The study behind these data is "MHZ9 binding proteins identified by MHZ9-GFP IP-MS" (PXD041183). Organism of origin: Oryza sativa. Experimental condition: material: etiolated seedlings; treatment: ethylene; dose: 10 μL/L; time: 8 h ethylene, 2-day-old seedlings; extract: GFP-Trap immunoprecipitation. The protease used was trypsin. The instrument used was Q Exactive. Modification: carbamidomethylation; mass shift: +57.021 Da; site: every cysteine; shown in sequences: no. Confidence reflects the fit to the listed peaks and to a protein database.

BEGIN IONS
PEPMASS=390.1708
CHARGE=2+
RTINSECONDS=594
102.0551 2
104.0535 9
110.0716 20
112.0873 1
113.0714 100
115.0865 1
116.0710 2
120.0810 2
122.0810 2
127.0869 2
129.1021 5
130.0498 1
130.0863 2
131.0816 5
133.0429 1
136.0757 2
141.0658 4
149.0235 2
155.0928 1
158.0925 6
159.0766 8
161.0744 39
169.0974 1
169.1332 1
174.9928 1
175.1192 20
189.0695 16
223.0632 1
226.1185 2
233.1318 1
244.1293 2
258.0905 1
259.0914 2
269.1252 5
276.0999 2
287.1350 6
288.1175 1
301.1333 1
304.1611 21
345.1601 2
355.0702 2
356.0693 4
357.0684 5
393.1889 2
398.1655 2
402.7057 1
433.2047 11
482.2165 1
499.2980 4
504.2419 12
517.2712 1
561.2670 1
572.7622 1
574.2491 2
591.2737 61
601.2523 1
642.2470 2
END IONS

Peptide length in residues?
It contains 7 residues.

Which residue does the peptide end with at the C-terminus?
Arginine (R).

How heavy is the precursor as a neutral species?
The m/z less the proton mass (1.00728), all multiplied by 2, is 778.327 Da.

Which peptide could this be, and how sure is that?
GMSAEER
How sure: secure

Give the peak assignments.
E immonium	102.0551
M immonium	104.0535
R-NH3 immonium	112.0873
int(SA-CO)	131.0816
int(SA-H2O)	141.0658
y1-NH3	158.0925
int(SA)	159.0766
a2	161.0744
y1	175.1192
b2	189.0695
b3-H2O	258.0905
int(EE)	259.0914
b3	276.0999
y2-NH3	287.1350
int(SAE)	288.1175
y2	304.1611
y3	433.2047
y4	504.2419
y5-NH3	574.2491
y5	591.2737

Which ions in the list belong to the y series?
y1, y2, y3, y4 and y5.